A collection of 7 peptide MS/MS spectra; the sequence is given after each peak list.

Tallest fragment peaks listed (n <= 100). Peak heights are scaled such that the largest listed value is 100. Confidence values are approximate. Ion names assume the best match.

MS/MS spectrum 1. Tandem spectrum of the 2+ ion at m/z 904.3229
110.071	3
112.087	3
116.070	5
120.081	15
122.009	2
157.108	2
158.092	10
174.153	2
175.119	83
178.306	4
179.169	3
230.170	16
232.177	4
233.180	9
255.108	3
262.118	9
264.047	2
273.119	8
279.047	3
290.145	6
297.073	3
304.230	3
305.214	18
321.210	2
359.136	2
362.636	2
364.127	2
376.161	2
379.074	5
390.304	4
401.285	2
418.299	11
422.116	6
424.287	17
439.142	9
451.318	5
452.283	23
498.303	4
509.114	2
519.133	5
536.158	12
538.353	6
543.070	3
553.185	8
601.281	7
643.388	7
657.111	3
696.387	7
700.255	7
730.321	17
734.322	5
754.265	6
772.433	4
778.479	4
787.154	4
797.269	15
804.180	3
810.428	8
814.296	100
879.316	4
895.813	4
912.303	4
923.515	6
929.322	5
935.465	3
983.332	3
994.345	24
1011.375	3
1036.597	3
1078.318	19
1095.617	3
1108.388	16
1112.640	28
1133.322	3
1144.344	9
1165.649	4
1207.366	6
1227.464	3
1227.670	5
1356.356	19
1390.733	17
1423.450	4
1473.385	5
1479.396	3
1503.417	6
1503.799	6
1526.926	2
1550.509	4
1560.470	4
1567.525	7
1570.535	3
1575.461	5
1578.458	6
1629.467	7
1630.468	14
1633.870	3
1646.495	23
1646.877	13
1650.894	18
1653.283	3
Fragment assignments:
  175.119 y_1
  290.145 y_2
  439.142 y_3
  553.185 y_4
  700.255 y_5
  814.296 y_6
  929.322 y_7
  1078.318 y_8
  1207.366 y_9
  1356.356 y_10
  452.283 b_1
  601.281 b_2
  730.321 b_3
  879.316 b_4
  994.345 b_5
  1108.388 b_6
  157.108 y_1-H2O
  158.092 y_1-NH3
  273.119 y_2-NH3
  422.116 y_3-NH3
  536.158 y_4-NH3
  797.269 y_6-NH3
  912.303 y_7-NH3
  424.287 a_1
  895.813 p-NH3++
  262.118 int. NF
  264.047 int. NC[+45.9877]
  279.047 int. C[+45.9877]E
  376.161 int. NFN
  379.074 int. C[+45.9877]DN
  543.070 int. C[+45.9877]EC[+45.9877]D
  112.087 imm. R-NH3
  120.081 imm. F
  305.214 cleaved tag
Call: [+304.2071]-FC[+45.9877]EC[+45.9877]DNFNC[+45.9877]DR
Match confidence: 0.90
Source protein: Integrin beta-1 (Itgb1, P09055) | Species: Mus musculus

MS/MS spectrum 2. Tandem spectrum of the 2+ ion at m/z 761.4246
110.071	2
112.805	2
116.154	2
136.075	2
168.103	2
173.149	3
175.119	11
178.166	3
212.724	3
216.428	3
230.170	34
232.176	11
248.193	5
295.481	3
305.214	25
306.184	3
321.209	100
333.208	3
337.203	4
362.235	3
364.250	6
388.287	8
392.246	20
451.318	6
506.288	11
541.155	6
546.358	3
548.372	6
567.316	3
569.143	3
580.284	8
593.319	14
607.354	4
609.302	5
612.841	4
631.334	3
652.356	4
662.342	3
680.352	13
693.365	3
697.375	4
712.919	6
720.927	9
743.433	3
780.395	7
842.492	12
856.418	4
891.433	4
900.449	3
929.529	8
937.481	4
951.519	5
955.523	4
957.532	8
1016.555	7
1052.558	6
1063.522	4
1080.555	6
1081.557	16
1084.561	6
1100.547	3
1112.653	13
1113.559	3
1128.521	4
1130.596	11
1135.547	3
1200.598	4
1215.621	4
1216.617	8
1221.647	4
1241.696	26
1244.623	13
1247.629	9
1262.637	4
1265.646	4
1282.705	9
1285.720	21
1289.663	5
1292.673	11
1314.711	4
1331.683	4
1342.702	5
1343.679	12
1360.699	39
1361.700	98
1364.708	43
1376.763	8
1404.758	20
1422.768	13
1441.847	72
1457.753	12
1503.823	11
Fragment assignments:
  842.492 y_4
  929.529 y_5
  1016.555 y_6
  1130.596 y_7
  392.246 b_1
  506.288 b_2
  593.319 b_3
  680.352 b_4
  1112.653 b_5
  1241.696 b_6
  1404.758 b_7
  662.342 b_4-H2O
  612.841 b_6-NH3++
  364.250 a_1
  652.356 a_4
  1376.763 a_7
  136.075 imm. Y
  305.214 cleaved tag
Call: [TMTpro]-SNSSK[TMTpro]EYV
Match confidence: 0.99
Calculated mass: 1520.8332 Da | Precursor mass error: +1.0 ppm | Intensity explained: 21% | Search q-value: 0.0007 | Source protein: Claudin-7 (Cldn7, Q9Z261) | Species: Mus musculus

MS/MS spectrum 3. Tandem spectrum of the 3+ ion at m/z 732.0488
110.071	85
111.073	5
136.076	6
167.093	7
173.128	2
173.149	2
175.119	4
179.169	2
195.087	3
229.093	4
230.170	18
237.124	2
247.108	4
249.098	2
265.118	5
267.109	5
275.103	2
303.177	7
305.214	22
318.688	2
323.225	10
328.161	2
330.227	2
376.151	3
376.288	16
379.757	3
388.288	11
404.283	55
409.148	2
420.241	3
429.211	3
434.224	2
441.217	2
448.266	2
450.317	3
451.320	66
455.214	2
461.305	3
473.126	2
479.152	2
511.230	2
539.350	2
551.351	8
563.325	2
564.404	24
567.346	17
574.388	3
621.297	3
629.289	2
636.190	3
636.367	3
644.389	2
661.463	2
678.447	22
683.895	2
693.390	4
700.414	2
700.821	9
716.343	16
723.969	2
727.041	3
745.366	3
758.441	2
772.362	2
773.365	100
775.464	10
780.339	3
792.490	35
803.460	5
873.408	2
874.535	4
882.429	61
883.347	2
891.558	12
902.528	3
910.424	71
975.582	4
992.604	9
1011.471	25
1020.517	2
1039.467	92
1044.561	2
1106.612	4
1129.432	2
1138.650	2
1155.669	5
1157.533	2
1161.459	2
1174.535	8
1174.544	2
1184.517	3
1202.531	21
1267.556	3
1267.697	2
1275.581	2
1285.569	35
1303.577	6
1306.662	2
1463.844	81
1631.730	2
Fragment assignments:
  451.320 y_1
  564.404 y_2
  678.447 y_3
  792.490 y_4
  891.558 y_5
  992.604 y_6
  1155.669 y_7
  404.283 b_1
  567.346 b_2
  716.343 b_3
  773.365 b_4
  910.424 b_5
  1039.467 b_6
  1202.531 b_7
  1303.577 b_8
  775.464 y_4-NH3
  874.535 y_5-NH3
  975.582 y_6-NH3
  1138.650 y_7-NH3
  1267.697 y_8-NH3
  511.230 b_6-H2O++
  1184.517 b_7-H2O
  1285.569 b_8-H2O
  376.288 a_1
  539.350 a_2
  745.366 a_4
  882.429 a_5
  1011.471 a_6
  1174.535 a_7
  1275.581 a_8
  167.093 int. GH-CO
  195.087 int. GH
  229.093 int. NN
  237.124 int. YT-CO
  247.108 int. YT-H2O
  249.098 int. HE-H2O
  265.118 int. YT
  267.109 int. HE
  328.161 int. VNN
  429.211 int. TVNN
  473.126 int. C[+45.9877]GHE
  110.071 imm. H
  136.076 imm. Y
  305.214 cleaved tag
  111.073 imm. H isotope
Call: [+304.2071]-VYC[+45.9877]GHEYTVNNLK[+304.2071]
Match confidence: 0.90
Source protein: Hydroxyacylglutathione hydrolase, mitochondrial (Hagh, Q99KB8) | Species: Mus musculus

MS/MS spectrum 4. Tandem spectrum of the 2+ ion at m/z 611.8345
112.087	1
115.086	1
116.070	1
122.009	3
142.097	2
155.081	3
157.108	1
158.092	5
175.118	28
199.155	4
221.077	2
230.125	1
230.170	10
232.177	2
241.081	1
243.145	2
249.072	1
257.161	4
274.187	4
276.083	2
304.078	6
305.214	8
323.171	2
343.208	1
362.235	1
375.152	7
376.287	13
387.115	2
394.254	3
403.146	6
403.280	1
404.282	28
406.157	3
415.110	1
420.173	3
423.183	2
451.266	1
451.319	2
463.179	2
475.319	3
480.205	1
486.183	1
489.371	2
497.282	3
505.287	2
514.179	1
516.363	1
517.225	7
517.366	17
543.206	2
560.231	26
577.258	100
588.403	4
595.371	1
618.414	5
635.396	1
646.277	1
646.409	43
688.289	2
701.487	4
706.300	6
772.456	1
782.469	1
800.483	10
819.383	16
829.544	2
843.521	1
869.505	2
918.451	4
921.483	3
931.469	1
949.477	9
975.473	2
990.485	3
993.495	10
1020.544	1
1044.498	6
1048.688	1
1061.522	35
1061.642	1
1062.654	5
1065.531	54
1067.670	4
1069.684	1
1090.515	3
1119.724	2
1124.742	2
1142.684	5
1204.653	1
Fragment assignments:
  175.118 y_1
  274.187 y_2
  423.183 y_3
  480.205 y_4
  577.258 y_5
  706.300 y_6
  819.383 y_7
  404.282 b_1
  517.366 b_2
  646.409 b_3
  800.483 b_5
  949.477 b_6
  157.108 y_1-H2O
  158.092 y_1-NH3
  257.161 y_2-NH3
  406.157 y_3-NH3
  463.179 y_4-NH3
  560.231 y_5-NH3
  688.289 y_6-H2O
  782.469 b_5-H2O
  931.469 b_6-H2O
  376.287 a_1
  489.371 a_2
  618.414 a_3
  921.483 a_6
  155.081 int. PG
  221.077 int. C[+45.9877]V-CO
  249.072 int. C[+45.9877]V
  304.078 int. PGC[+45.9877]
  403.146 int. PGC[+45.9877]V
  112.087 imm. R-NH3
  305.214 cleaved tag
Call: [+304.2071]-VIEPGC[+45.9877]VR
Match confidence: 0.90
Source protein: DnaJ homolog subfamily A member 2 (Dnaja2, Q9QYJ0) | Species: Mus musculus

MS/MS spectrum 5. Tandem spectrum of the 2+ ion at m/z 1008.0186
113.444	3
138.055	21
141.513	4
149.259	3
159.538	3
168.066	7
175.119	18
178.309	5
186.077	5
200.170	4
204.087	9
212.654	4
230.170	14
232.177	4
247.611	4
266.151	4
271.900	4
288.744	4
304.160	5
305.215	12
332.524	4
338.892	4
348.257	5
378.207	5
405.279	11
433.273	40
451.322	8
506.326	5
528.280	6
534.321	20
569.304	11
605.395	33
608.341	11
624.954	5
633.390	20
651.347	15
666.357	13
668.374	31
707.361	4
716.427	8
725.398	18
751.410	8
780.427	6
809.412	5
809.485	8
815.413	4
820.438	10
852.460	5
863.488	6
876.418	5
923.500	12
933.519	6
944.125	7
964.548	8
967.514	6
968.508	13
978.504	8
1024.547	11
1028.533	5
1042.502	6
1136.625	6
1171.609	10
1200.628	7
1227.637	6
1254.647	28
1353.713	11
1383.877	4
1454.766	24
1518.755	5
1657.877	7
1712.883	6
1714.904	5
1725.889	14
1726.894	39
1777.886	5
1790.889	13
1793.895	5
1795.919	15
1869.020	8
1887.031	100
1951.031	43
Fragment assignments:
  175.119 y_1
  304.160 y_2
  668.374 y_6
  815.413 y_7
  433.273 b_1
  534.321 b_2
  633.390 b_3
  780.427 b_4
  1028.533 b_6
  1200.628 b_8
  651.347 y_6-NH3
  751.410 y_7-CH4SO
  852.460 y_8-CH4SO
  923.500 y_9-CH4SO
  1024.547 y_10-CH4SO
  1171.609 y_11-CH4SO
  1518.755 y_14-CH4SO
  716.427 b_4-CH4SO
  964.548 b_6-CH4SO
  1136.625 b_8-CH4SO
  405.279 a_1
  506.326 a_2
  605.395 a_3
  266.151 int. PPA
  305.215 cleaved tag
Call: [TMTpro]-QTVM[Oxidation]FTATM[Oxidation]PPAVER
Match confidence: 0.99
Calculated mass: 2014.0188 Da | Precursor mass error: +1.9 ppm | Intensity explained: 34% | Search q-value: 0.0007 | Source protein: Probable ATP-dependent RNA helicase DDX23 (Ddx23, D3Z0M9) | Species: Mus musculus

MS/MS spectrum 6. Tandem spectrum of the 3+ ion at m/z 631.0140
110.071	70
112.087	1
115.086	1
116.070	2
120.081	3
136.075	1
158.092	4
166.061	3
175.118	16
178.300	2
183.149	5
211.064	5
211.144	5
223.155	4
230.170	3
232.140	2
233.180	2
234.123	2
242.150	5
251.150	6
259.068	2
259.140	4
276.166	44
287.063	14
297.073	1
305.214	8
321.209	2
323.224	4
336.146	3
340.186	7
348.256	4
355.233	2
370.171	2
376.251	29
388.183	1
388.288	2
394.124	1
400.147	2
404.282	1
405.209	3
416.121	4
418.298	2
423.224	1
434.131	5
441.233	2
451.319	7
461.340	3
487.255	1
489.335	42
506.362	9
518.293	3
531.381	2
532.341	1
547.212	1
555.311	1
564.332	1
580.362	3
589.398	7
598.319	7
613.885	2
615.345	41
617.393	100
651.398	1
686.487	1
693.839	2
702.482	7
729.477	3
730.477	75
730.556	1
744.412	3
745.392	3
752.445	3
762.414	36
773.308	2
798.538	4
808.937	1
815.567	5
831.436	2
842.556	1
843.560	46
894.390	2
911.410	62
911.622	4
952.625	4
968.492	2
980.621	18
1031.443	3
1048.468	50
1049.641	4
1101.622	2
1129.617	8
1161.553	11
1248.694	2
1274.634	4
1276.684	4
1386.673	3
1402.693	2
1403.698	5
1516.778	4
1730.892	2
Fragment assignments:
  175.118 y_1
  276.166 y_2
  405.209 y_3
  518.293 y_4
  615.345 y_5
  762.414 y_6
  911.410 y_7
  1048.468 y_8
  1161.553 y_9
  1274.634 y_10
  1402.693 y_11
  376.251 b_1
  489.335 b_2
  617.393 b_3
  730.477 b_4
  843.560 b_5
  980.621 b_6
  1129.617 b_7
  1276.684 b_8
  158.092 y_1-NH3
  259.140 y_2-NH3
  388.183 y_3-NH3
  598.319 y_5-NH3
  745.392 y_6-NH3
  894.390 y_7-NH3
  1031.443 y_8-NH3
  348.256 a_1
  461.340 a_2
  589.398 a_3
  702.482 a_4
  815.567 a_5
  952.625 a_6
  1101.622 a_7
  1248.694 a_8
  183.149 int. PL-CO
  211.144 int. PL
  223.155 int. LH-CO
  242.150 int. LQ
  251.150 int. LH
  259.068 int. HC[+45.9877]-CO
  287.063 int. HC[+45.9877]
  297.073 int. C[+45.9877]F
  340.186 int. PLE
  355.233 int. LQL
  394.124 int. C[+45.9877]FP
  400.147 int. LHC[+45.9877]
  434.131 int. HC[+45.9877]F
  441.233 int. PLET
  487.255 int. FPLE
  547.212 int. LHC[+45.9877]F
  110.071 imm. H
  112.087 imm. R-NH3
  120.081 imm. F
  305.214 cleaved tag
Call: [+304.2071]-ALQLLHC[+45.9877]FPLETR
Match confidence: 0.90
Source protein: Ubiquitin-like modifier-activating enzyme 6 (Uba6, Q8C7R4) | Species: Mus musculus

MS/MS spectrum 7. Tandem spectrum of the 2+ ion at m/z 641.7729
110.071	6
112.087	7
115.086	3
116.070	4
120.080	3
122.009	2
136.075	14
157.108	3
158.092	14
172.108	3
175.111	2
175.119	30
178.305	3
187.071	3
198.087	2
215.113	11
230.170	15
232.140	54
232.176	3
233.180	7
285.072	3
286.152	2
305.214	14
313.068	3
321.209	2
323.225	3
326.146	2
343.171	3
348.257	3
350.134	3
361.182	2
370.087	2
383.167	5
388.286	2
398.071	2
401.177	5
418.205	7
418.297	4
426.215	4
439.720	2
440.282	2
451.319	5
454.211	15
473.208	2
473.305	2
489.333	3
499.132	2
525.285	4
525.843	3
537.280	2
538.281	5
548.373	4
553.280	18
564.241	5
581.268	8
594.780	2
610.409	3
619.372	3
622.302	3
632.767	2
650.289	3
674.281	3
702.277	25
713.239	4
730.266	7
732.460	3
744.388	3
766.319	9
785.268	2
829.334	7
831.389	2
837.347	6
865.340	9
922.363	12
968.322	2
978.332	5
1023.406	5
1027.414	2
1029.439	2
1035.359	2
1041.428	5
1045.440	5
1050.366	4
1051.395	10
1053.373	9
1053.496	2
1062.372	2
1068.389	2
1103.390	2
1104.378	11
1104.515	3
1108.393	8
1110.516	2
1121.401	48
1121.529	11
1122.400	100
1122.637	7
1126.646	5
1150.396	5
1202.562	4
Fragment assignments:
  175.119 y_1
  232.140 y_2
  361.182 y_3
  418.205 y_4
  581.268 y_5
  730.266 y_6
  829.334 y_7
  454.211 b_1
  553.280 b_2
  702.277 b_3
  865.340 b_4
  922.363 b_5
  1051.395 b_6
  157.108 y_1-H2O
  158.092 y_1-NH3
  215.113 y_2-NH3
  343.171 y_3-H2O
  401.177 y_4-NH3
  564.241 y_5-NH3
  713.239 y_6-NH3
  426.215 a_1
  525.285 a_2
  674.281 a_3
  837.347 a_4
  1023.406 a_6
  632.767 p-H2O++
  350.134 int. YGE
  370.087 int. C[+45.9877]YG
  499.132 int. C[+45.9877]YGE
  112.087 imm. R-NH3
  136.075 imm. Y
  305.214 cleaved tag
Call: [+304.2071]-C[+45.9877]VC[+45.9877]YGEGR
Match confidence: 0.90
Source protein: Integrin beta-4 (Itgb4, A2A863) | Species: Mus musculus

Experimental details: This one is from Mus musculus. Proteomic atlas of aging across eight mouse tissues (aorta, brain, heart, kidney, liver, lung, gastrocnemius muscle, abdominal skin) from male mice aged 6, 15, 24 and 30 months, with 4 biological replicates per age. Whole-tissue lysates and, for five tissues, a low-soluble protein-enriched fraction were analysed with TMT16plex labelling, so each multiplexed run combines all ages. Proteolysis was carried out with trypsin. Instrument = Orbitrap Fusion Lumos.